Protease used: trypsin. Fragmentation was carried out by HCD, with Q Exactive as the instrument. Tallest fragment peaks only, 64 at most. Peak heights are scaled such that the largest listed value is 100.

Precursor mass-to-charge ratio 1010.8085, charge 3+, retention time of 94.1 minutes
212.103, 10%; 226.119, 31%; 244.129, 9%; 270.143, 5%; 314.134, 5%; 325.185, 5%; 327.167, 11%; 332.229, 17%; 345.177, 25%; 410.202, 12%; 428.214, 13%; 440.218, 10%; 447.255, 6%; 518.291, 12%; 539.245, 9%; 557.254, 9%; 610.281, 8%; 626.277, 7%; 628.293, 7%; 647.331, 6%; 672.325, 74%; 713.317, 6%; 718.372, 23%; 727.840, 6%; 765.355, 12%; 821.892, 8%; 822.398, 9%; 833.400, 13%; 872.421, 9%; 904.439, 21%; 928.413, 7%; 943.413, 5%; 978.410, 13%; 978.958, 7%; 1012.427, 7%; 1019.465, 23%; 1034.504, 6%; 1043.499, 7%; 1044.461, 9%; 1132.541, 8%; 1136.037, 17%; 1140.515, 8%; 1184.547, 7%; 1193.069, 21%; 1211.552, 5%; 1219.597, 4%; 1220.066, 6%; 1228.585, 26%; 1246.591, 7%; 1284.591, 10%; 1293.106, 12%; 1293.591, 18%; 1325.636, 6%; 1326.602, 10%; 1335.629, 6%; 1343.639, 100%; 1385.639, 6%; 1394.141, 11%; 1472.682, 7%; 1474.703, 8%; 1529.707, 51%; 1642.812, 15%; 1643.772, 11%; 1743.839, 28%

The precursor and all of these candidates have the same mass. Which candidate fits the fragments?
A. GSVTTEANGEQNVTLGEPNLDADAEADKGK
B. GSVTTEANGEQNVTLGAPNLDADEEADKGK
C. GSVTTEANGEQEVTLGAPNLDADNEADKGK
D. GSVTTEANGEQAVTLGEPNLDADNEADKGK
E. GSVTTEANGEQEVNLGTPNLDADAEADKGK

GSVTTEANGEQNVTLGEPNLDADAEADKGK, labeled A. Matches (b and y ions) = 25 for A, 20 for B, 12 for C, 12 for D and 20 for E.

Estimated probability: 99%
Explained peaks: 1343.64 -> y13, 672.33 -> y13²⁺, 1529.71 -> y15, 226.12 -> b3-H2O, 1743.84 -> y17, 1228.59 -> y24²⁺, 345.18 -> b4, 718.37 -> y7, 1019.47 -> y10, 1193.07 -> y23²⁺, 904.44 -> y9, 332.23 -> y3, 1136.04 -> y22²⁺, 833.40 -> y8, 428.21 -> b5-H2O, 1293.11 -> y25²⁺, 518.29 -> y5, 765.36 -> y15²⁺, 1394.14 -> y27²⁺, 327.17 -> b4-H2O, 212.10 -> internal-PN, 1326.60 -> y13-NH3, 1284.59 -> y25-NH3²⁺, 872.42 -> y17²⁺, 557.25 -> b6-H2O, 822.40 -> y16²⁺ M+1, 244.13 -> b3, 1132.54 -> y11, 821.89 -> y16²⁺, 626.28 -> internal-PNLDAD, 1184.55 -> y23-NH3²⁺, 1246.59 -> y12, 1472.68 -> y14, 628.29 -> b7-H2O, 447.26 -> y4, 1325.64 -> y13-H2O, 1385.64 -> y27-NH3²⁺, 1034.50 -> y20-NH3²⁺, 1220.07 -> y24-NH3²⁺, 647.33 -> y6, 727.84 -> y14-H2O²⁺, 325.19 -> internal-PNL